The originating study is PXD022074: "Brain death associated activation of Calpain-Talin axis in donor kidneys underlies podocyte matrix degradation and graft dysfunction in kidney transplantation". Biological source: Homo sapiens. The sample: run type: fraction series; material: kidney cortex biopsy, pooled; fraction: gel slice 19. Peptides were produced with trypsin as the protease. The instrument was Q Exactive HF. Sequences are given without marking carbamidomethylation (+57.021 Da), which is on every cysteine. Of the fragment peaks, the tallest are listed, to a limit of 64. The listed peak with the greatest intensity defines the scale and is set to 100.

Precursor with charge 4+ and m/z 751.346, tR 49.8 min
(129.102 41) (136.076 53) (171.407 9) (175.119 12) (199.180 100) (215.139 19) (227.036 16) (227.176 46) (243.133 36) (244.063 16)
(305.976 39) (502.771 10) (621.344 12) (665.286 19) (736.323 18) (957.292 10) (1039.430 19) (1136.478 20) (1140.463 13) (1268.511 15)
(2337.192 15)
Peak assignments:
175.119: y1 +R
665.286: y5
736.323: y6 +A
1039.430: y9 +MGD
1140.463: y10 +T
227.176: b2 +LL
199.180: a2
215.139: internal LE-CO
243.133: internal LE
136.076: Y immonium
Hits:
* LLLEYTDSSYEEKKYTMGDAPDYDR [strong]
Mods: none
Molecular formula: C132H196N30O48S
Theoretical neutral mass: 3001.3539 Da
Explained intensity: 62%
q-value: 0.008